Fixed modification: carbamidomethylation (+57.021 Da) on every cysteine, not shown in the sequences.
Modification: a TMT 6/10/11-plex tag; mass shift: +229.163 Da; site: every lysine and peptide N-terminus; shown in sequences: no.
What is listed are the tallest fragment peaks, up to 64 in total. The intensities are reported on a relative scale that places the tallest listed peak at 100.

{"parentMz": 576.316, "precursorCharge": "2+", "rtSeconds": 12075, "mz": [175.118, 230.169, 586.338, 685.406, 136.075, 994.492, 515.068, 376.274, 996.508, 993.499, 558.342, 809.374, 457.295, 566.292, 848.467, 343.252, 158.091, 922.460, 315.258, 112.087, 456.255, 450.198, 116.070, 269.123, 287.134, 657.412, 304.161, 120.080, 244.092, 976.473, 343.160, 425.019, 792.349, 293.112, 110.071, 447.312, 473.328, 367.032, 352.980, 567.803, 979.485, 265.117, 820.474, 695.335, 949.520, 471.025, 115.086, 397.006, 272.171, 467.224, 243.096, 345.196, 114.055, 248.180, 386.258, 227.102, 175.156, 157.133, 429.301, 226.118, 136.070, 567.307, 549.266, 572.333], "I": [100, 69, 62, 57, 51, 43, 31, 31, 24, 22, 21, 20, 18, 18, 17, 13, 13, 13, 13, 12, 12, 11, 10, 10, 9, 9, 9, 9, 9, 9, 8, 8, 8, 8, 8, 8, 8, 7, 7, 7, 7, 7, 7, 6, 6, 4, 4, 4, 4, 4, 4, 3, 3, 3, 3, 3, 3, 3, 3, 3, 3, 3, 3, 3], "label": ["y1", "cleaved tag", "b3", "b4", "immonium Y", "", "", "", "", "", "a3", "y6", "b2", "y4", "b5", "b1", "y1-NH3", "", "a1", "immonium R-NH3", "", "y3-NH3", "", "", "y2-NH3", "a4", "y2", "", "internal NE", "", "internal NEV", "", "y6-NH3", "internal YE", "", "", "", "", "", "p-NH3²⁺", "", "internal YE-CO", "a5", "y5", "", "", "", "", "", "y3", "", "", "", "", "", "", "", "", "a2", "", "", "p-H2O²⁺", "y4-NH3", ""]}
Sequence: LNEVYER (99%)
Modifications: only the fixed ones | Formula: C48[13C]4H83N12[15N]O16 | Calculated monoisotopic mass: 1150.6185 Da | Share of listed intensity explained: 65% | Protein match: ABC transporter domain-containing protein (CHLRE_01g034950v5, A0A2K3E754) | Taxon: Chlamydomonas reinhardtii | Observed mass: 1150.617 Da | Residues whose order the peaks leave open: none

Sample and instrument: Sample source (organism): Chlamydomonas reinhardtii. The study asks how the kinase CDKL5 (LF5) is activated by LF2 and how its loss changes cilia in Chlamydomonas. Purified flagella from wild type and lf5 mutant cells, along with CDKL5 mutant and rescued strains, were compared by TMT-labelled proteomics and phosphoproteomics. Each run holds a TMT mix of several strains. Flagella proteins separated by SDS-PAGE, in-gel trypsin digestion, TMT 6-plex labelling, high-pH reversed-phase fractionation (8 fractions) or Fe-NTA phosphopeptide enrichment; nanoLC C18 on Q Exactive Plus or Orbitrap Fusion. Experimental condition: method: TMT 6-plex, Q Exactive Plus. Proteolysis: trypsin. Fragmentation: HCD.